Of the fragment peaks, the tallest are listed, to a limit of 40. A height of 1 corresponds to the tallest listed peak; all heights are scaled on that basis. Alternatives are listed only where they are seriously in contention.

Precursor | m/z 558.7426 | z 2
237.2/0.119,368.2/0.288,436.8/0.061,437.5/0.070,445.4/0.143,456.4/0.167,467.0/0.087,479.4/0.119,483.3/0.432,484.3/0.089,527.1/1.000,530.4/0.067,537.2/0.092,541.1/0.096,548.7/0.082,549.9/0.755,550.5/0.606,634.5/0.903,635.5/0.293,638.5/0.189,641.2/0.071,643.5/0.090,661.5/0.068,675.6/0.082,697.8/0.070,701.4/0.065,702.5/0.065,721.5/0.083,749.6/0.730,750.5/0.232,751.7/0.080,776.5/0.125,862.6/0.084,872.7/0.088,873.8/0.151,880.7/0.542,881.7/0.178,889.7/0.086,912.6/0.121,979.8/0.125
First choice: M[Oxidation]GYDPSFGAR, 70%
Measured neutral mass: 1115.471 Da
Fragment ions: 537.2 -> y5+, 634.5 -> y6+, 749.6 -> y7+, 912.6 -> y8+, 368.2 -> b3+, 483.3 -> b4+, 549.9 -> precursor-H2O++, 484.3 -> b4+ M+1, 635.5 -> y6+ M+1, 750.5 -> y7+ M+1

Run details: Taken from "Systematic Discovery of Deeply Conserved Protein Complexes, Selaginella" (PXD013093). The sample under study is from Selaginella moellendorffii. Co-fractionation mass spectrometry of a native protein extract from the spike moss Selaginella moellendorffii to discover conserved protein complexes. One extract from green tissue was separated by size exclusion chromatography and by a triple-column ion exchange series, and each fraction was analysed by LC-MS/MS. Sample details: run type: fraction series; material: green tissue; extract: native protein extract, size exclusion chromatography; fraction: SEC fraction 23. The digesting enzyme was trypsin. The mass spectrometer used for acquisition was Orbitrap Fusion Lumos. The fragment scans are low resolution (about ±0.5 m/z).